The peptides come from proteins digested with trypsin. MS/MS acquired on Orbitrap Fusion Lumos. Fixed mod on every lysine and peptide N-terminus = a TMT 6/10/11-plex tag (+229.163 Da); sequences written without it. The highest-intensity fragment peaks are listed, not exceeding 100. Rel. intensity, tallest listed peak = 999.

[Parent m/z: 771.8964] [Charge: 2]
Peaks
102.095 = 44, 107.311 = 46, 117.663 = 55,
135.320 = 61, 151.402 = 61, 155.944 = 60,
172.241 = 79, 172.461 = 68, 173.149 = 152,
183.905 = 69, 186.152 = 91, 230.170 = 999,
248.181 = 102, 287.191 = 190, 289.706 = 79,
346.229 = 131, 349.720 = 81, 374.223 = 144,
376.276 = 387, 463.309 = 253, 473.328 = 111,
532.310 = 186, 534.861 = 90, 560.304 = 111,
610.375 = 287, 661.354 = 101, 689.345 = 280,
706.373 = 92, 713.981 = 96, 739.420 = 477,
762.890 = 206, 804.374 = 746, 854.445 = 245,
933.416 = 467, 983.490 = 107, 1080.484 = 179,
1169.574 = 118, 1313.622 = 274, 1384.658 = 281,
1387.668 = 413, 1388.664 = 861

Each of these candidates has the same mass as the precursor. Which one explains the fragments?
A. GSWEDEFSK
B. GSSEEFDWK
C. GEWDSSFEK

The answer is A. Matched ions (b and y): 14 for A, 4 for B and 4 for C.

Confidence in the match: secure, 99%
Explained peaks: y1 +K at 376.276, y2 +S at 463.309, y3 +F at 610.375, y4 +E at 739.420, y5 +D at 854.445, y6 +E at 983.490, y7 +W at 1169.574, b1 +G at 287.191, b2 +S at 374.223, b3 +W at 560.304, b4 +E at 689.345, b5 +D at 804.374, b6 +E at 933.416, b7 +F at 1080.484, a2 at 346.229, a3 at 532.310, a4 at 661.354, parent-H2O++ at 762.890, cleaved tag at 230.170